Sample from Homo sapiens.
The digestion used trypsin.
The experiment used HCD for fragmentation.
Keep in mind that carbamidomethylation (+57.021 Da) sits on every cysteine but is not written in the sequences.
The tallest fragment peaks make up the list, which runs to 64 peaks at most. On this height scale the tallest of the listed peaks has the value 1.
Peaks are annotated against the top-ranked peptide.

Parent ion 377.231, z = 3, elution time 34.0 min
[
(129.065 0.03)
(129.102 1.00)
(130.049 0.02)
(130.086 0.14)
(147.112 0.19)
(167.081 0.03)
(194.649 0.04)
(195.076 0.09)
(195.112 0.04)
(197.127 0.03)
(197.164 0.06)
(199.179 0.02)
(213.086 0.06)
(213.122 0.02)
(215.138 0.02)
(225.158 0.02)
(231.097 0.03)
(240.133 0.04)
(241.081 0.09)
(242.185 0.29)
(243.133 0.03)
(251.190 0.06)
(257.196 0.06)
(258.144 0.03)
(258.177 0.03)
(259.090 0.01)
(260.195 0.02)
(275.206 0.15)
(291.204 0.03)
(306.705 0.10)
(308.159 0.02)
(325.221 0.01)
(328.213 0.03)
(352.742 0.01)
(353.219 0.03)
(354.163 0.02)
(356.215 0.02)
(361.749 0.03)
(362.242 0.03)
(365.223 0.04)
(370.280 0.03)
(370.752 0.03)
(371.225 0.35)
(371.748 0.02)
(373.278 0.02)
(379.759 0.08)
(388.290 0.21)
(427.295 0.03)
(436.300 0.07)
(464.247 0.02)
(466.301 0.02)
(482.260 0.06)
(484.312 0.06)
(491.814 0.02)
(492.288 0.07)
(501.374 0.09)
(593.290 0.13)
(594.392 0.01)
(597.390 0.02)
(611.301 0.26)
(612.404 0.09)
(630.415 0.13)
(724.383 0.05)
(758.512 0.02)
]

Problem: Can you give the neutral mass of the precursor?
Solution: M = (m/z − 1.00728) × 3 = 1128.671 Da.

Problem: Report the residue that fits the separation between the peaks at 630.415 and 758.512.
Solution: The distance between the peaks is 128.097, which fits the residue mass of lysine (K), 128.095.

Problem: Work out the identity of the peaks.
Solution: 147.112 [y(1)], 275.206 [y(2)], 388.290 [y(3)], 194.649 [y(3)^2], 501.374 [y(4)], 251.190 [y(4)^2], 630.415 [y(5)], 758.512 [y(6)], 379.759 [y(6)^2], 436.300 [y(7)^2], 291.204 [y(7)^3], 259.090 [b(2)], 492.288 [b(8)^2], 129.102 [y(1)-H2O], 130.086 [y(1)-NH3], 257.196 [y(2)-H2O], 258.177 [y(2)-NH3], 370.280 [y(3)-H2O], 612.404 [y(5)-H2O], 306.705 [y(5)-H2O^2], 370.752 [y(6)-H2O^2], 427.295 [y(7)-H2O^2], 491.814 [y(8)-H2O^2], 241.081 [b(2)-H2O], 354.163 [b(3)-H2O], 482.260 [b(4)-H2O], 611.301 [b(5)-H2O], 724.383 [b(6)-H2O], 231.097 [a(2)], 371.225 [prec-H2O^3], 215.138 [EL-CO internal], 240.133 [KE-H2O internal], 242.185 [LK internal], 243.133 [EL internal], 258.144 [KE internal], 356.215 [ELL internal], 484.312 [LKEL internal]

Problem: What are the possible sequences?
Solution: EELKELLKK
Chance of being right: 99%